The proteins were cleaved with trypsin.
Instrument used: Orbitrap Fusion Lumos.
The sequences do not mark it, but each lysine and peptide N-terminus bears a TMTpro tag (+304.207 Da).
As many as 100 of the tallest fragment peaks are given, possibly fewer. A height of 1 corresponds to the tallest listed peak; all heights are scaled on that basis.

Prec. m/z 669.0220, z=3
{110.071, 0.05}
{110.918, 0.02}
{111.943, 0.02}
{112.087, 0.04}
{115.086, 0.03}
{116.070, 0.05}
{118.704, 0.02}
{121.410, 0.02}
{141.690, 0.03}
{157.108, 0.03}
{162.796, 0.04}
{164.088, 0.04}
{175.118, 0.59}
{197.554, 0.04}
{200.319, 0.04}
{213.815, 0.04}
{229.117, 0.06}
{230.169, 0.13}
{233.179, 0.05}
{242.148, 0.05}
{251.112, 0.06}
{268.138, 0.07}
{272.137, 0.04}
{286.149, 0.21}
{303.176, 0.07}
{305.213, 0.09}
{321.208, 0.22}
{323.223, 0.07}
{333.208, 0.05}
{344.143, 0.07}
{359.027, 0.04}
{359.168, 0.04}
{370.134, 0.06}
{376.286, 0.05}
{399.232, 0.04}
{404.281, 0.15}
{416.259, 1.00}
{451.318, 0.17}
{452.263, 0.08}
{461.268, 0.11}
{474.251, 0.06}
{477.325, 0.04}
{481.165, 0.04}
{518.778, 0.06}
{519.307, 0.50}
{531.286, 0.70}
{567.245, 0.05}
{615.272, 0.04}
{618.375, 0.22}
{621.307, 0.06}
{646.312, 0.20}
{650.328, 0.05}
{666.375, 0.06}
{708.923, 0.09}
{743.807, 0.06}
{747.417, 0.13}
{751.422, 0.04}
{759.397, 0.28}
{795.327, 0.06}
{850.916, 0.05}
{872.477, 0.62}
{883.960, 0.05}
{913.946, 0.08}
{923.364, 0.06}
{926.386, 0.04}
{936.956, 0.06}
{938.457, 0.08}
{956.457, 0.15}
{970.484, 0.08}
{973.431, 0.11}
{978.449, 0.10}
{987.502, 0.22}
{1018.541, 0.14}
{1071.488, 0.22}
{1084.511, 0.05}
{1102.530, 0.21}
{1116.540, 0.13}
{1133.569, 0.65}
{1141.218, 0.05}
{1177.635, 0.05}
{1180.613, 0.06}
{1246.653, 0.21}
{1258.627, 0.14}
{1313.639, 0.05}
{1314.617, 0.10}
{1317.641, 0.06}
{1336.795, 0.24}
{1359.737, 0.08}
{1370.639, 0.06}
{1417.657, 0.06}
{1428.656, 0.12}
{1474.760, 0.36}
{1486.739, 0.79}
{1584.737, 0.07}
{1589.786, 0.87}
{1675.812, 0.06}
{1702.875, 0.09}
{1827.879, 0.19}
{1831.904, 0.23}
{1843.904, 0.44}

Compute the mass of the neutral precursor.
The m/z less the proton mass (1.00728), all multiplied by 3, is 2004.044 Da.

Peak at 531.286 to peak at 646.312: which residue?
The peaks are 115.026 apart, matching aspartate (D) with residue mass 115.027.

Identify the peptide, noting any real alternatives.
VDVERDN[+0.9840]LIDDLQR
Est. probability: 0.99

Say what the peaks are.
y1 175.118
y2 303.176
y3 416.259
y4 531.286
y5 646.312
y6 759.397
y7 872.477
y8 987.502
y9 1102.530
y10 1258.627
y12 1486.739
b1 404.281
b2 519.307
b3 618.375
b4 747.417
b5²⁺ 452.263
b6 1018.541
b7 1133.569
b8 1246.653
b9 1359.737
b10 1474.760
b11 1589.786
b12 1702.875
y1-H2O 157.108
y2-NH3 286.149
y3-NH3 399.232
y8-NH3 970.484
y9-H2O 1084.511
y10-NH3²⁺ 621.307
y11-NH3 1370.639
y13-NH3 1584.737
b7-NH3 1116.540
a1 376.286
internal VE 229.117
internal LQ 242.148
internal DVE 344.143
Imm-R-NH3 112.087
intact tag 305.213

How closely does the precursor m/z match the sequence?
The calculated m/z is 669.0222, so the error is -0.3 ppm.

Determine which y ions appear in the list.
y1, y2, y3, y4, y5, y6, y7, y8, y9, y10 and y12.

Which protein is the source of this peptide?
Desmin (Des, P31001), residues 175 to 188.

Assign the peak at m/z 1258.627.
The ion y10 accounts for m/z 1258.627: the last 10 residues (RDNLIDDLQR), charge 1+.